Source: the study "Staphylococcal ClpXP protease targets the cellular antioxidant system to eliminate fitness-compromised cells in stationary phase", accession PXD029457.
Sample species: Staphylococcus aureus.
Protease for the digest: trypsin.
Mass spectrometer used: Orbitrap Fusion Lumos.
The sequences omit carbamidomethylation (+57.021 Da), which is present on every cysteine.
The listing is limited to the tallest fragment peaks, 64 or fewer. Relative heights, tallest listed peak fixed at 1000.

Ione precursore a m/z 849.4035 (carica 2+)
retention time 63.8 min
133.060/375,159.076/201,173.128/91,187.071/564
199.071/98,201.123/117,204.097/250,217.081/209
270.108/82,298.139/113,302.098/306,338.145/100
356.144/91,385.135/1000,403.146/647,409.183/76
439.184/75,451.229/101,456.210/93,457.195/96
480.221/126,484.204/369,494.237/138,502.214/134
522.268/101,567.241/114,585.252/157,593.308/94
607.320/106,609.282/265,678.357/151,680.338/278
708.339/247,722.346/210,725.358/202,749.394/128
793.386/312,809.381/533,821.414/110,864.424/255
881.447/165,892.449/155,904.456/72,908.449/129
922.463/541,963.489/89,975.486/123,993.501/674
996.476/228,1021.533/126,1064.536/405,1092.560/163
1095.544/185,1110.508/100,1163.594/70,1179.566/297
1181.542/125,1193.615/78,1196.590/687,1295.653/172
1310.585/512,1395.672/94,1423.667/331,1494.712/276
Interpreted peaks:
385.14  b4-H2O
1196.59  y12
403.15  b4
187.07  b2
1310.59  b13
133.06  y1
484.20  b5-H2O
1423.67  b14
302.10  b3
1179.57  y12-NH3
1494.71  b15
864.42  y9-NH3
204.10  y2
996.48  y10
217.08  int(DT)
725.36  y7
159.08  a2
1095.54  y11
1295.65  y13
881.45  y9
585.25  b6-H2O
502.21  b5
1181.54  b12
201.12  int(TV)
451.23  int(HAEL)
1110.51  b11
338.15  int(HAE)
199.07  int(DT-H2O)
1395.67  a14
173.13  int(TV-CO)
409.18  int(DGVH)
Proposed peptide: DADTVTVDGVHAELAAN
How sure: 99%
Runners-up: none in contention
Modified residues: none; Formula: C70H112N20O29; Theoretical neutral mass: 1696.7904 Da; Error: +1.2 ppm; Explained intensity: 58%; Bonds covered: 14 of 16; Measured neutral mass: 1696.792 Da; Residues whose order the peaks leave open: D1-A2, G9-V10